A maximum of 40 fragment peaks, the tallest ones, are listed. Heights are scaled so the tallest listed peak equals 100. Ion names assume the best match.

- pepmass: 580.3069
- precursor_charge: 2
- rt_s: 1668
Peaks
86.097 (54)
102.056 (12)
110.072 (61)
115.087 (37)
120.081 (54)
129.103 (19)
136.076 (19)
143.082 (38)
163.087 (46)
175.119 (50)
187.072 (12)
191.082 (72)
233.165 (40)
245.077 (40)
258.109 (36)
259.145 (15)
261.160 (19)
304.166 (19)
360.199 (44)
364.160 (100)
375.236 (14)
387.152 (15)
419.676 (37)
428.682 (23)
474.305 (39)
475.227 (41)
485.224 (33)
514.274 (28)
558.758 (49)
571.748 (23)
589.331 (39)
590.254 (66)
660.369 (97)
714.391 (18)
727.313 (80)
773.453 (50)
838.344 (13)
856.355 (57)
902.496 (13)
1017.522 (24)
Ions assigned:
m/z 175.119: y(1) +R
m/z 375.236: y(3) +TV
m/z 474.305: y(4) +V
m/z 589.331: y(5) +D
m/z 660.369: y(6) +A
m/z 773.453: y(7) +L
m/z 902.496: y(8) +E
m/z 1017.522: y(9) +D
m/z 143.082: b(2) +AA
m/z 258.109: b(3) +D
m/z 387.152: b(4) +E
m/z 115.087: a(2)
m/z 86.097: immonium L/I
m/z 102.056: immonium E
Putative IDs:
* AADELADVTVR | good
Mods: none | Intensity explained: 34% | Observed mass: 1158.599 Da | Stretches of unproven order: T9-V10

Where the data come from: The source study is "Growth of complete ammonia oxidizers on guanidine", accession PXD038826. The sample was prepared from Candidatus Nitrospira inopinata. The digest was prepared with trypsin. Fragmentation was carried out by HCD, with Q Exactive HF as the instrument.